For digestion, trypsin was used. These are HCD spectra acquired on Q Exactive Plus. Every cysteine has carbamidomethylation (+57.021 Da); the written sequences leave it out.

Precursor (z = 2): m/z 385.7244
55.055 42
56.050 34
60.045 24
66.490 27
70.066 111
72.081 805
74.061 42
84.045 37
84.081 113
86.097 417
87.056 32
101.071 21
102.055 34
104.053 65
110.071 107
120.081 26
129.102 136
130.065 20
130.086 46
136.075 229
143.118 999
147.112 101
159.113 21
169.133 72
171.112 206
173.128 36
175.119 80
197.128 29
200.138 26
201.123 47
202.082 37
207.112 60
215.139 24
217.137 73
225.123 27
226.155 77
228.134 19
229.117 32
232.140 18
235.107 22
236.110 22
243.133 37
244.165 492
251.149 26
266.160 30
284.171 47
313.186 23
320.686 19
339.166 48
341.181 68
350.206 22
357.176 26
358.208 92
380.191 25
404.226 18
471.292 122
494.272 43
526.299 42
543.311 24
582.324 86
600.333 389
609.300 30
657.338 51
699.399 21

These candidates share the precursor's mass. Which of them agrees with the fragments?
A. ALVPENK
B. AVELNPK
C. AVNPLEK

The answer is AVELNPK, option B.

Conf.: 99%
Fragment annotation: 143.118 a2 | 72.081 imm(V) | 244.165 y2 | 86.097 imm(L/I) | 600.333 y5 | 171.112 b2 | 129.102 y1-18 | 471.292 y4 | 84.081 imm(K-17) | 70.066 imm(P) | 147.112 y1 | 358.208 y3 | 582.324 y5-18 | 226.155 y2-18 | 341.181 y3-17 | 339.166 internal ELN-18 | 201.123 internal VE-28 | 130.086 y1-17 | 243.133 internal EL | 84.045 imm(E-18) | 102.055 imm(E) | 87.056 imm(N) | 229.117 internal VE | 225.123 internal EL-18 | 357.176 internal ELN | 200.138 internal LN-28 | 215.139 internal EL-28 | 350.206 y6(2+) | 699.399 y6 | 228.134 internal LN